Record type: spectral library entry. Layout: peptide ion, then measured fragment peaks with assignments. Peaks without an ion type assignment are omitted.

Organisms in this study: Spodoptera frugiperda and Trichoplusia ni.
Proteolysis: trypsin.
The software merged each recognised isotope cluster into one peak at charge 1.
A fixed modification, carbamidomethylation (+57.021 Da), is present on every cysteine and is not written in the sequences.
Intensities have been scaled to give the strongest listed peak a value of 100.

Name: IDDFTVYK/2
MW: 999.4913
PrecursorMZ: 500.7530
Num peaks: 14
120.081 8 imm. F
129.102 7 y1-H2O
130.086 3 y1-NH3
147.113 9 y1
201.123 19 a2
229.120 7 b2
310.177 33 y2
344.146 7 b3
409.246 12 y3
479.180 11 DDFT internal
510.292 8 y4
657.359 16 y5
772.390 47 y6
887.418 100 y7
Confidence: confident

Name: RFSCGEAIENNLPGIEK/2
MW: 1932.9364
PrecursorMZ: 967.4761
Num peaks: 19
147.112 5 y1
155.081 11 PG internal
258.144 14 y2-H2O
268.166 5 LPG internal
276.155 11 y2
397.207 15 PGIE internal
446.264 4 y4
543.314 80 y5
639.780 12 b11++
737.304 10 b6
808.343 15 b7
921.426 23 b8
1050.458 21 b9
1164.513 12 b10
1250.552 12 a11
1278.557 52 b11
1363.645 100 a12
1391.637 86 b12
1630.789 9 y15
Confidence: confident

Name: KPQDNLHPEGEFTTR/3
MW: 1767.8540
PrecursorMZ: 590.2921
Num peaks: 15
175.119 4 y1
524.285 4 y4
584.289 5 precursor-H2O+++
696.366 19 b6
705.335 9 PQDNLH internal
710.350 20 y6
763.848 4 y13-NH3++
805.434 5 a7
833.426 17 b7
839.389 15 y7
936.443 100 y8
1073.496 7 y9
1543.720 6 y13
1640.767 52 y14
1768.861 56 precursor
Confidence: confident